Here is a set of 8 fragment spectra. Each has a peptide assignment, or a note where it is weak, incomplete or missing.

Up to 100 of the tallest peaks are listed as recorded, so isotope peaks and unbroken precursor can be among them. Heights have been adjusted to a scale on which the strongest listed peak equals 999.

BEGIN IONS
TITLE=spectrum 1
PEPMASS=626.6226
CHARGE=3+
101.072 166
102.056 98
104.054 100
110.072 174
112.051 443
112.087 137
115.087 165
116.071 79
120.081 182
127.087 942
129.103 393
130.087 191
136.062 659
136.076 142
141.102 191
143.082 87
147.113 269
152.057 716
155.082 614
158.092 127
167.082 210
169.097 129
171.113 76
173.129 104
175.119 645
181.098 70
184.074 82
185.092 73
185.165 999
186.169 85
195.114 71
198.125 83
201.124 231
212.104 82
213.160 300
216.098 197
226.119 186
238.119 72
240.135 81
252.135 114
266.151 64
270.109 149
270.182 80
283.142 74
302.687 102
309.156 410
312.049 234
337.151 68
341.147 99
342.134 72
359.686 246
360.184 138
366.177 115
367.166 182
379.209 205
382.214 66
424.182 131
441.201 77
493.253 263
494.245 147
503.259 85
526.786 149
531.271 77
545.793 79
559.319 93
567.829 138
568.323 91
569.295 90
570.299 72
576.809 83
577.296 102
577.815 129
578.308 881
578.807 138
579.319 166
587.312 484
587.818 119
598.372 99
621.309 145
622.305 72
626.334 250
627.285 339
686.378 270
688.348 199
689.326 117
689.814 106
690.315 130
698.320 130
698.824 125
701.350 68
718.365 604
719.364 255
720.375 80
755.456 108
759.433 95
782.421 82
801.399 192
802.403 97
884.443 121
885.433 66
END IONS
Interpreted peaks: 175.119: y1 +R | 379.209: y3 +GF | 493.253: y4 +N | 621.309: y5 +Q | 718.365: y6 +P | 359.686: y6++ | 213.160: b2 +LV | 270.182: b3 +G | 158.092: y1-NH3 | 801.399: y7-H3PO4 | 185.165: a2 | 252.135: internal GPP | 270.109: internal PGD | 309.156: internal GPPG | 341.147: internal PGDA | 101.072: Q immonium | 112.087: R-NH3 immonium | 120.081: F immonium | 186.169: a2 M+1 | 360.184: y6++ M+1 | 719.364: y6 M+1 | 802.403: y7-H3PO4 M+1
Match: LVGPPGDAGNTT(+79.97)PQNGFR
Est. probability: 95%
Modified residues: phosphorylation on T12
Calculated mass: 1876.8469 Da
Species: Neurospora crassa

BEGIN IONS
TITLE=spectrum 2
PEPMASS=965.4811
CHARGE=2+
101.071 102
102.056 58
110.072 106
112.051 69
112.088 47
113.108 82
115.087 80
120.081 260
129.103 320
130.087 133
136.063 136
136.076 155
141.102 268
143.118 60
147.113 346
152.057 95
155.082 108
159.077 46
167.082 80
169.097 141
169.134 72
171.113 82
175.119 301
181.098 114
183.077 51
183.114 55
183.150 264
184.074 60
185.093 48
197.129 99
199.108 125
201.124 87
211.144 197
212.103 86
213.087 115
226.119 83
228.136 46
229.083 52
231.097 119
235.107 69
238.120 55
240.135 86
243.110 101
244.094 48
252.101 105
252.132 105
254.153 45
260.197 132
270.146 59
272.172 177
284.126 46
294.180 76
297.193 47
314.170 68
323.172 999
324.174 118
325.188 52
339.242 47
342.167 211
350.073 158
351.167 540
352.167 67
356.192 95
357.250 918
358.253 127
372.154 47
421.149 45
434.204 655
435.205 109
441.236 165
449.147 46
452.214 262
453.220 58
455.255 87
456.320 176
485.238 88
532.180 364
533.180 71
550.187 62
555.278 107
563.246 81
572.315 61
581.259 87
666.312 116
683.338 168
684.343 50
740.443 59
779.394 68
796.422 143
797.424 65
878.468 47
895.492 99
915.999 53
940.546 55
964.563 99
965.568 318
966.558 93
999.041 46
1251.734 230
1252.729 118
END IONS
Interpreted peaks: 147.113: y1 +K | 260.197: y2 +L | 357.250: y3 +P | 456.320: y4 +V | 940.546: y8 | 1251.734: y11 +PTL | 183.077: b2 +(-17.03)-QA | 350.073: b3 +S(+79.97) | 449.147: b4 +V | 550.187: b5 +T | 129.103: y1-H2O | 130.087: y1-NH3 | 339.242: y3-H2O | 252.101: b3-H3PO4 | 351.167: b4-H3PO4 | 452.214: b5-H3PO4 | 532.180: b5-H2O | 581.259: b6-H3PO4 | 155.082: a2 | 421.149: a4 | 356.192: internal NQI | 372.154: internal ENQ | 441.236: internal EPTL | 485.238: internal LENQ | 555.278: internal PTLEN | 683.338: internal PTLENQ | 101.071: Q immonium | 102.056: E immonium | 352.167: b4-H3PO4 M+1 | 358.253: y3 M+1 | 453.220: b5-H3PO4 M+1 | 533.180: b5-H2O M+1 | 684.343: internal PTLENQ M+1 | 1252.729: y11 M+1
Match: (-17.03)-QAS(+79.97)VTEPTLENQIVPLK
Est. probability: 95%
Modified residues: cyclisation to pyroglutamate on the N-terminus and phosphorylation on S3
Calculated mass: 1928.9496 Da
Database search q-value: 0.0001
Species: Neurospora crassa

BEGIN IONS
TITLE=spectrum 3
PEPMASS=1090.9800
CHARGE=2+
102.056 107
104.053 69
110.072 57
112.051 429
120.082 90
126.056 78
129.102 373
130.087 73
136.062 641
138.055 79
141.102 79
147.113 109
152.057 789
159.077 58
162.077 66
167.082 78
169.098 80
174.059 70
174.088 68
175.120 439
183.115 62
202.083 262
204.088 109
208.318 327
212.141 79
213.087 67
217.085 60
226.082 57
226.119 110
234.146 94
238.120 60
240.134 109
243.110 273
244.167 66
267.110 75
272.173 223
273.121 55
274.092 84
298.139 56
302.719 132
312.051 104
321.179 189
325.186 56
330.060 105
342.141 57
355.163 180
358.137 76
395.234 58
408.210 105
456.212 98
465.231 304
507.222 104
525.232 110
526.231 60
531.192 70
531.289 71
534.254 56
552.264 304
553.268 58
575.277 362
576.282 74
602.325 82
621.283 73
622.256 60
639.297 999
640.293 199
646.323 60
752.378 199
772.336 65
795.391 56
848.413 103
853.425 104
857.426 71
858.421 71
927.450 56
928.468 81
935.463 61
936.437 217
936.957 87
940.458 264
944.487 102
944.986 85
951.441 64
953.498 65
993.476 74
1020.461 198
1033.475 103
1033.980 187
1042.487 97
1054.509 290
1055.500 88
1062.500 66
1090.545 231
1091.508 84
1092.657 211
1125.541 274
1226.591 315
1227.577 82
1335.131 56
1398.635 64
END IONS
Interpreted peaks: 147.113: y1 +K | 234.146: y2 +S | 321.179: y3 +S | 408.210: y4 +S | 465.231: y5 +G | 552.264: y6 +S | 639.297: y7 +S | 752.378: y8 +I | 853.425: y9 +T | 940.458: y10 +S | 1054.509: y11 +N | 1125.541: y12 +A | 1226.591: y13 +T | 202.083: b2 +NS | 129.102: y1-H2O | 130.087: y1-NH3 | 534.254: y6-H2O | 621.283: y7-H2O | 342.141: b4-H2O | 174.088: a2 | 273.121: internal ANS | 553.268: y6 M+1
Match: NSTGS(+79.97)LDSLTANSTISSGSSSK
Est. probability: 35%
Close rivals: NSTGSLDS(+79.97)LTANSTISSGSSSK, 30%; NST(+79.97)GSLDSLTANSTISSGSSSK, 30%
Species: Neurospora crassa

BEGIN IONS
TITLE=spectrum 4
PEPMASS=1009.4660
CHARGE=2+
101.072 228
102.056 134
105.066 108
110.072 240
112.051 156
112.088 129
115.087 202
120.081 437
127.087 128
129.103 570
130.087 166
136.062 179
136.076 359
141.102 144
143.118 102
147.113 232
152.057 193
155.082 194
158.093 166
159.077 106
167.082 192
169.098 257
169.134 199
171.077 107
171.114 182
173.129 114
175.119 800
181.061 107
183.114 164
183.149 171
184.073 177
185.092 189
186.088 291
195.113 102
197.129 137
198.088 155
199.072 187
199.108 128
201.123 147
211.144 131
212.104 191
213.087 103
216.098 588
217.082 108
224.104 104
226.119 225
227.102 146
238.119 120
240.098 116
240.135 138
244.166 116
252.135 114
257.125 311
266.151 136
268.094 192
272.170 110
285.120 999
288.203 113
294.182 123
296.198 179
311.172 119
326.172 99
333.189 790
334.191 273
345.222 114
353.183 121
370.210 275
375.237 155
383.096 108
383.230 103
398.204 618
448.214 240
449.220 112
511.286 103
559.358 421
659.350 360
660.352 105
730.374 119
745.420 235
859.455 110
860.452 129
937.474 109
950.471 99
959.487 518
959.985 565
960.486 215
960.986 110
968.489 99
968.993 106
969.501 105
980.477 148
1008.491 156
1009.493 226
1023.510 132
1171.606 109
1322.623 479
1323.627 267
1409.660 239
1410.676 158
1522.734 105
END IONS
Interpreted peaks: 175.119: y1 +R | 288.203: y2 +I | 375.237: y3 +S | 559.358: y5 +AI | 745.420: y7 +AD | 860.452: y8 +D | 1023.510: y9 +Y | 1322.623: y12 +PSD | 1409.660: y13 +S | 1522.734: y14 +L | 216.098: b2 +SQ | 383.096: b3 +S(+79.97) | 158.093: y1-NH3 | 198.088: b2-H2O | 199.072: b2-NH3 | 285.120: b3-H3PO4 | 398.204: b4-H3PO4 | 511.286: b5-H3PO4 | 101.072: Q immonium | 112.088: R-NH3 immonium | 136.076: Y immonium | 1323.627: y12 M+1
Match: SQS(+79.97)LLSPSDYDADAISIR
Est. probability: 90%
Modified residues: phosphorylation on S3
Calculated mass: 2016.9041 Da
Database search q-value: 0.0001
Species: Neurospora crassa

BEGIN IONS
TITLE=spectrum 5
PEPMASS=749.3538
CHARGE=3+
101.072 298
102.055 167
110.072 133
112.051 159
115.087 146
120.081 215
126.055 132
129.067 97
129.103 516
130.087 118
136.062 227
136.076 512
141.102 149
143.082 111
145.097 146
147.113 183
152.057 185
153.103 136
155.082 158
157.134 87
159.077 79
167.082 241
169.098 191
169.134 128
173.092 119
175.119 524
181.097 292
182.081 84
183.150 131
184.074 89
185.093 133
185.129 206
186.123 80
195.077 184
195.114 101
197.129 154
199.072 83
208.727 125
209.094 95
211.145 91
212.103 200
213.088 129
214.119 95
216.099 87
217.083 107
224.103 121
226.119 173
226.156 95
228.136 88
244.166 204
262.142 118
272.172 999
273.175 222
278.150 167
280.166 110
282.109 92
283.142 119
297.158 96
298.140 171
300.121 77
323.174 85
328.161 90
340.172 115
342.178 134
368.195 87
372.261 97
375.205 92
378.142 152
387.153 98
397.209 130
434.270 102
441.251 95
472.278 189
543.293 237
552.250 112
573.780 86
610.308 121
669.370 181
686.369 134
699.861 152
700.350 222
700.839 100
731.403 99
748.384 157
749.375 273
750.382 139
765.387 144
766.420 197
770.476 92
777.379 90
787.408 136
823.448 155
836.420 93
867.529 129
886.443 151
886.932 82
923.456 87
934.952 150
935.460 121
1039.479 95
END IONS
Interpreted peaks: 175.119: y1 +R | 669.370: y6 | 766.420: y7 +P | 823.448: y8 +G | 886.443: y17++ | 934.952: y18++ +P | 197.129: b2 +VP | 378.142: b3 +T(+79.97) | 278.150: y5-NH3++ | 375.205: y7-NH3++ | 280.166: b3-H3PO4 | 169.134: a2 | 101.072: Q immonium | 110.072: H immonium | 136.076: Y immonium | 935.460: y18++ M+1
Match: VPT(+79.97)PPQGPHDGPYGPPPSNVR
Est. probability: 85%
Modified residues: phosphorylation on T3
Calculated mass: 2245.0317 Da
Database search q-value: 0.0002
Species: Neurospora crassa

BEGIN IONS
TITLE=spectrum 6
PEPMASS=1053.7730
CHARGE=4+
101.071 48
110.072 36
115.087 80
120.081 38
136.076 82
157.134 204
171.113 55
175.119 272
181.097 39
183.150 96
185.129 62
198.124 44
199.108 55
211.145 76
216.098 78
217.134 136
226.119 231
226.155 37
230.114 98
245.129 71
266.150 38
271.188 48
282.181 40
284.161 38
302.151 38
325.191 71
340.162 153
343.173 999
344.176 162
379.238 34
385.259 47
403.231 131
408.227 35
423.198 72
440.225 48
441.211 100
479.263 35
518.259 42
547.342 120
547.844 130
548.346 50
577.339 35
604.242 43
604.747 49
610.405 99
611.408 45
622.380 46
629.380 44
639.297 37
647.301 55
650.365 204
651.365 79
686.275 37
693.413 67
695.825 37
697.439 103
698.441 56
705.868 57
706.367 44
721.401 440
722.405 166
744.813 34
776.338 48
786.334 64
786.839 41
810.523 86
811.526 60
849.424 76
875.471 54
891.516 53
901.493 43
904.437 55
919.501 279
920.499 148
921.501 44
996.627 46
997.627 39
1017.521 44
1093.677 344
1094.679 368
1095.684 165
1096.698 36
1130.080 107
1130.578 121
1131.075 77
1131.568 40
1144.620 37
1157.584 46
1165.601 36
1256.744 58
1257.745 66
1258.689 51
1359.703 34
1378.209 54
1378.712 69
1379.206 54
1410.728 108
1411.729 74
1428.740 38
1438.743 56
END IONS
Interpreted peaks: 175.119: y1 +R | 403.231: y3 +LD | 518.259: y4 +D | 647.301: y5 +E | 776.338: y6 +E | 904.437: y7 +K | 302.151: y7+++ | 1017.521: y8 +I | 343.173: b3 +RAD | 440.225: b4 +P | 650.365: b6 +PI | 721.401: b7 +A | 919.501: b9 +PT | 1144.620: b11 +PQ | 1359.703: b13 +NT | 1157.584: y10-H3PO4 | 1410.728: y13-H3PO4 | 705.868: y13-H3PO4++ | 1130.080: y21-H3PO4++ | 1165.601: y22-H3PO4++ | 1378.209: y26-H3PO4++ | 1428.740: y27-H3PO4++ | 423.198: b4-NH3 | 901.493: b9-H2O | 1438.743: b14-H2O | 157.134: internal IA-CO | 171.113: internal VA | 181.097: internal PT-H2O | 183.150: internal PI-CO | 185.129: internal IA | 198.124: internal PQ-CO | 199.108: internal PT | 211.145: internal PI | 216.098: internal NT | 226.119: internal PQ | 282.181: internal PIA | 340.162: internal PQN | 441.211: internal TPQN | 577.339: internal PPIAPT | 101.071: Q immonium | 110.072: H immonium | 344.176: b3 M+1 | 651.365: b6 M+1 | 706.367: y13-H3PO4++ M+1 | 722.405: b7 M+1 | 920.499: b9 M+1 | 921.501: b9 M+2 | 1130.578: y21-H3PO4++ M+1 | 1131.075: y21-H3PO4++ M+2 | 1131.568: y21-H3PO4++ M+3 | 1378.712: y26-H3PO4++ M+1 | 1379.206: y26-H3PO4++ M+2 | 1411.729: y13-H3PO4 M+1
Match: RADPPIAPTPQNTPLNTAPISSHAQQPGVAS(+79.97)IKEEDLDR
Est. probability: 99%
Modified residues: phosphorylation on S31
Calculated mass: 4211.0648 Da
Species: Neurospora crassa

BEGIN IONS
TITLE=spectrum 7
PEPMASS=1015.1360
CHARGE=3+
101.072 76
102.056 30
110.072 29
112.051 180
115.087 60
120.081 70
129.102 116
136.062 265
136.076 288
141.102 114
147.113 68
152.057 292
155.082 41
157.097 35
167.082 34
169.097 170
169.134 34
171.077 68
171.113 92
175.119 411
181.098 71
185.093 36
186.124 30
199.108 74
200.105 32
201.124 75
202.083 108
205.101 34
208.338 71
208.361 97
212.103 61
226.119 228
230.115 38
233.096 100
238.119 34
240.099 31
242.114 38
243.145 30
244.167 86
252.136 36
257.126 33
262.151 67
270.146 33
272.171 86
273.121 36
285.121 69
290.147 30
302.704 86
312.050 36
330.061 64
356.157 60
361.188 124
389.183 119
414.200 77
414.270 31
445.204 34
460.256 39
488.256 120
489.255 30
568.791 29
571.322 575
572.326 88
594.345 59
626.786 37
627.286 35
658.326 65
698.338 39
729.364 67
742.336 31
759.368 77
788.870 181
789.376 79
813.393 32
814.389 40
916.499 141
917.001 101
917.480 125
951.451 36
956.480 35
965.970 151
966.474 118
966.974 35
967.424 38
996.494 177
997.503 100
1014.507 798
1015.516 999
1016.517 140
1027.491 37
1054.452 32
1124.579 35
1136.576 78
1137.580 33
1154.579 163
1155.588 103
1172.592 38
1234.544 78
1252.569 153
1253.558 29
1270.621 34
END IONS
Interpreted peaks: 175.119: y1 +R | 290.147: y2 +D | 571.322: y5 +PAL | 967.424: y9 | 1054.452: y10 +S | 1252.569: y12 +PT | 626.786: y12++ | 951.451: y19++ | 202.083: b2 +NS | 445.204: b5 +TAA | 759.368: b8 +NSI | 1270.621: b14 | 273.121: y2-NH3 | 956.480: y10-H3PO4 | 1154.579: y12-H3PO4 | 1234.544: y12-H2O | 285.121: b3-H2O | 356.157: b4-H2O | 742.336: b8-NH3 | 813.393: b9-NH3 | 1027.491: b11-H2O | 226.119: internal PAG | 252.136: internal TAP-H2O | 257.126: internal AAN | 270.146: internal TAP | 389.183: internal PAGY | 414.200: internal PTSGA | 488.256: internal PAGYV | 101.072: Q immonium | 136.076: Y immonium | 489.255: internal PAGYV M+1 | 572.326: y5 M+1 | 627.286: y12++ M+1 | 1155.588: y12-H3PO4 M+1
Match: NSTAANSIASQPAGYVSTAPTSGAST(+79.97)PALDR
Est. probability: 60%
Close rivals: NSTAANSIASQPAGYVSTAPTSGAS(+79.97)TPALDR, 30%
Species: Neurospora crassa

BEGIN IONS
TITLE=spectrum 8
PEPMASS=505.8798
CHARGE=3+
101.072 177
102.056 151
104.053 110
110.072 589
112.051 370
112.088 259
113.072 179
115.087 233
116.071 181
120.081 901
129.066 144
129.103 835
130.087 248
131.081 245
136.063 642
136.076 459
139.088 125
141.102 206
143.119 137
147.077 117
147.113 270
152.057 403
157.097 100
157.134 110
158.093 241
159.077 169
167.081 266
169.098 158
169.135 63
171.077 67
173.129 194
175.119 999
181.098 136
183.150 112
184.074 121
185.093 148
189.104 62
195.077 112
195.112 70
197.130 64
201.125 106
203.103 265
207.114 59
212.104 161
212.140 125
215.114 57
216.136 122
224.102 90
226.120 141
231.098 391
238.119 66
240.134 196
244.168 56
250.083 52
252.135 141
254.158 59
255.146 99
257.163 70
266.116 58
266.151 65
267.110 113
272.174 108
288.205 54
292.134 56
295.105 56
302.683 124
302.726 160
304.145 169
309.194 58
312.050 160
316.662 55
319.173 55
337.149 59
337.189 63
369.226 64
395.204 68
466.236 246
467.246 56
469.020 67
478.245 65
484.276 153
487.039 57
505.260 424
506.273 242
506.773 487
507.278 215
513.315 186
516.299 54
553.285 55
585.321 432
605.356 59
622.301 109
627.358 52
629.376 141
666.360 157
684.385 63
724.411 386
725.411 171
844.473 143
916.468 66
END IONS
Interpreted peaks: 175.119: y1 +R | 319.173: y3 +GS | 466.236: y4 +F | 158.093: y1-NH3 | 622.301: y12-H3PO4++ | 147.077: a2 | 110.072: H immonium | 112.088: R-NH3 immonium | 120.081: F immonium
Match: SSTGLDT(+79.97)GNHFGSR
Est. probability: 30%
Close rivals: SST(+79.97)GLDTGNHFGSR, 25%; SS(+79.97)TGLDTGNHFGSR, 15%; S(+79.97)STGLDTGNHFGSR, 10%
Species: Neurospora crassa

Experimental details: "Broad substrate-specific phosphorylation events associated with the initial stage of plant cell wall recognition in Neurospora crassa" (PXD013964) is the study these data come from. Taxonomy: Neurospora crassa. The sample was digested using trypsin. For these measurements the instrument was Q Exactive.